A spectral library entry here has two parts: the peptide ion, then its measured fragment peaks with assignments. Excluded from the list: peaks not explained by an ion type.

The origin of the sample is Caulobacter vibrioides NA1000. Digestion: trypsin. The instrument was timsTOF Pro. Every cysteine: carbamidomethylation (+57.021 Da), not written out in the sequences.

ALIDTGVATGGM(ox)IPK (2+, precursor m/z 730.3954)
244.17(0.112) [y2]
373.17(0.198) [internal-DTGV]
465.24(0.160) [y10-NH3++]
514.29(0.158) [b5]
618.33(0.401) [y6]
670.37(0.106) [b7]
719.38(0.534) [y7]
726.41(0.284) [y8-CH4SO]
790.41(0.786) [y8]
882.51(0.212) [y10-CH4SO]
889.48(0.325) [y9]
946.50(1.000) [y10]
1098.58(0.156) [y12-CH4SO]
1144.56(0.103) [y12-H2O]
1162.58(0.721) [y12]
Match confidence: 0.99